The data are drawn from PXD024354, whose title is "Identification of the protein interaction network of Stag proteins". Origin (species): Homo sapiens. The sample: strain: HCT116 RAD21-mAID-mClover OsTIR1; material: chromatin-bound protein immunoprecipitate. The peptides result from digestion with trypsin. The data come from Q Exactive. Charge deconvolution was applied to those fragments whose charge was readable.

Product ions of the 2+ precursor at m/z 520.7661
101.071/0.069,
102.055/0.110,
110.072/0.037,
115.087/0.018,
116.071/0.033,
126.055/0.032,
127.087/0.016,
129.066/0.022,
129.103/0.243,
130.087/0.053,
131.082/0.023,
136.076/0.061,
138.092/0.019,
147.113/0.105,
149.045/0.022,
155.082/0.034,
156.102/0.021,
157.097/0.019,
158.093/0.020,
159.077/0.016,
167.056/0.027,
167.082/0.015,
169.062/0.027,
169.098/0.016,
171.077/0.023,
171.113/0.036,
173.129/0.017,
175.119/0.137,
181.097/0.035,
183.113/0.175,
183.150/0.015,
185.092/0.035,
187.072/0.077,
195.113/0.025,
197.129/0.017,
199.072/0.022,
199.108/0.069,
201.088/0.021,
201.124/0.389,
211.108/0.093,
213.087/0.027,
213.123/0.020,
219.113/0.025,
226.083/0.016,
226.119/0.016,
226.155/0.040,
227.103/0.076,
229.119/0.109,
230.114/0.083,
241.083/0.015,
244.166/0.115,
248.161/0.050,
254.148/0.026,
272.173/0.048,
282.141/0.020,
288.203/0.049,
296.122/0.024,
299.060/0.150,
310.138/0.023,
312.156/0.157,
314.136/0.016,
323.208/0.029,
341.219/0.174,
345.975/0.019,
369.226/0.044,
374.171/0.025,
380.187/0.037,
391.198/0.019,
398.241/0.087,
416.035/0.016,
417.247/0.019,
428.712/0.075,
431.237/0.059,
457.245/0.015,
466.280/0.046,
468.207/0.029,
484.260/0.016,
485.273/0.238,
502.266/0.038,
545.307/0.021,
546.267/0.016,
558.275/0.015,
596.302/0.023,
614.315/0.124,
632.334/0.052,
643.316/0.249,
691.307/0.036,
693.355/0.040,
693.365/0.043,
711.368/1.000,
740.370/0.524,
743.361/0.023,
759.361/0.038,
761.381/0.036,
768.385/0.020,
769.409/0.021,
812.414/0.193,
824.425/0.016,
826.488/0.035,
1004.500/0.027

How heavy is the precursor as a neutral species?
It comes to 1039.518 Da, via (m/z − 1.00728) × 2.

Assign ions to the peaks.
147.113: y1, 244.166: y2, 341.219: y3, 398.241: y4, 485.273: y5, 614.315: y6, 711.368: y7, 812.414: y8, 229.119: b2, 129.103: y1-H2O, 130.087: y1-NH3, 226.155: y2-H2O, 323.208: y3-H2O, 596.302: y6-H2O, 693.355: y7-H2O, 211.108: b2-H2O, 312.156: b3-H2O, 102.055: a1, 201.124: a2, 127.087: internal GP-CO, 155.082: internal GP, 171.113: internal TP-CO, 181.097: internal TP-H2O, 195.113: internal PP, 199.108: internal TP, 227.103: internal PE, 296.122: internal PES-H2O, 314.136: internal PES, 468.207: internal PESGP

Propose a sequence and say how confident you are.
EVTPESGPPK, secure

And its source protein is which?
28S rRNA (cytosine(4447)-C(5))-methyltransferase (NOP2, P46087), residues 193 to 202.

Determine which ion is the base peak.
At m/z 711.368: y7, corresponding to the last 7 residues (PESGPPK), charge 1+.

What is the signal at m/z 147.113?
Ion y1 is the peak at m/z 147.113: the last residue (K), charge 1+.